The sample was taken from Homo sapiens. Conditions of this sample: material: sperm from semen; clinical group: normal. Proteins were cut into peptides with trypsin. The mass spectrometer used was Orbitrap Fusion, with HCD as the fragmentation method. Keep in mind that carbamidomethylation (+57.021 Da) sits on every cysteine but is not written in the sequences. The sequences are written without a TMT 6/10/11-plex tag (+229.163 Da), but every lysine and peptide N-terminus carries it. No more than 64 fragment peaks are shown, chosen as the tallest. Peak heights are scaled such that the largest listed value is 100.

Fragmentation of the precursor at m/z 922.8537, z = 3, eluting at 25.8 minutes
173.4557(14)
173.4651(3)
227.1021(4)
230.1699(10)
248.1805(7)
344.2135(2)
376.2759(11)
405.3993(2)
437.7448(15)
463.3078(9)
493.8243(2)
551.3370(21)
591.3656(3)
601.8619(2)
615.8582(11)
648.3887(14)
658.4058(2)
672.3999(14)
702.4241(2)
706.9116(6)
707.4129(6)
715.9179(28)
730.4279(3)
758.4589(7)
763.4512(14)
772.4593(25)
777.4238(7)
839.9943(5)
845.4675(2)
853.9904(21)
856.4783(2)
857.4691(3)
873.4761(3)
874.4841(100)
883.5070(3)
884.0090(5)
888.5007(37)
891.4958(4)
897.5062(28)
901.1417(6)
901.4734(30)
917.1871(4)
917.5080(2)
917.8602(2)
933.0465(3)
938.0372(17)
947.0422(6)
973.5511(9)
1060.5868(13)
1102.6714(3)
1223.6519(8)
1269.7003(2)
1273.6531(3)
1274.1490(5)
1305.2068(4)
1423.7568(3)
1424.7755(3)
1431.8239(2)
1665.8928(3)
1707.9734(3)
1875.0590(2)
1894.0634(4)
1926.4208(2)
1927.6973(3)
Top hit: NSVKVDELSLYSVPEGQSK, very high
Modifications: only the fixed ones
Chemical formula: C114[13C]12H207N26[15N]3O39
Calculated mass: 2765.5420 Da
Intensity explained: 76%
Backbone bonds with an ion: 15 of 18
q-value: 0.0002
Source protein: MICOS complex subunit MIC26 (APOO, Q9BUR5)
Residues: 33-51
What each peak is:
874.4841	y6
888.5007	b12-H2O(2+)
897.5062	b12(2+)
715.9179	b9(2+)
772.4593	b10(2+)
551.3370	b6(2+)
853.9904	b11(2+)
938.0372	b13-H2O(2+)
437.7448	y6(2+)
648.3887	y4
672.3999	b8(2+)
763.4512	b10-H2O(2+)
1060.5868	y8
376.2759	y1
615.8582	b7(2+)
230.1699	intact tag
973.5511	y7
463.3078	y2
1223.6519	y9
777.4238	y5
707.4129	b9-H2O(2+) iso1
706.9116	b9-H2O(2+)
947.0422	b13(2+)
227.1021	int. PE
917.1871	precursor-NH3(3+)
591.3656	y3
1665.8928	y13
1423.7568	y11
856.4783	y6-H2O
344.2135	b1
1875.0590	b13-H2O
493.8243	b5(2+)